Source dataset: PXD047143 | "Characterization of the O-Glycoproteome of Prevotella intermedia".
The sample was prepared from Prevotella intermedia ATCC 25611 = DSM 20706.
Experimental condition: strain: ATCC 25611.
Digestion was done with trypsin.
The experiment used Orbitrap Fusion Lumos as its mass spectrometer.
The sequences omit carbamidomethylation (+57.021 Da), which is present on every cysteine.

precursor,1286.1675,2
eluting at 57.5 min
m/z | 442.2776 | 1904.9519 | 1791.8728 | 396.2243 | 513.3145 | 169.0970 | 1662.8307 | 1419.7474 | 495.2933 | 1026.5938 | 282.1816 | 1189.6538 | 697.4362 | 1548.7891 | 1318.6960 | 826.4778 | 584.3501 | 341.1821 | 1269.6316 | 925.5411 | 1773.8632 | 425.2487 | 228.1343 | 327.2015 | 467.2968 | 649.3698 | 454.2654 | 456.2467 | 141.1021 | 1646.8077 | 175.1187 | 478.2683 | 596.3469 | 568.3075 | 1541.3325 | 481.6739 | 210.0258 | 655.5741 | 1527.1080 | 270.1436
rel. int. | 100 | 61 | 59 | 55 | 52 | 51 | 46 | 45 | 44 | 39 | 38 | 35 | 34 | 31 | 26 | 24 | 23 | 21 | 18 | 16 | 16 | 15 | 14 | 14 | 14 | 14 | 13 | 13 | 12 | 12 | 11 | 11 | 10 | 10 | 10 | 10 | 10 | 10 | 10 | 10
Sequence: TAPAINVLENETEYTVELAAPGLR 99%
PTMs: none; Molecular formula: C113H183N29O39; Calculated monoisotopic mass: 2570.3228 Da; Error: -0.9 ppm; Bonds covered: 19 of 23; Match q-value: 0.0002; Order taken from the database: T1-P3, P21-L23
Fragment matches:
y1 +R 175.1187
y4 +PGL 442.2776
y5 +A 513.3145
y6 +A 584.3501
y7 +L 697.4362
y8 +E 826.4778
y9 +V 925.5411
y10 +T 1026.5938
y11 +Y 1189.6538
y12 +E 1318.6960
y13 +T 1419.7474
y14 +E 1548.7891
y15 +N 1662.8307
y16 +E 1791.8728
y17 +L 1904.9519
b3 +TAP 270.1436
b4 +A 341.1821
b5 +I 454.2654
b6 +N 568.3075
y4-NH3 425.2487
y16-H2O 1773.8632
b7-H2O 649.3698
internal AP-CO 141.1021
internal AP 169.0970
internal IN 228.1343
internal PAI 282.1816
internal INV 327.2015
internal PAIN 396.2243
internal NVLE 456.2467
internal PAINV 495.2933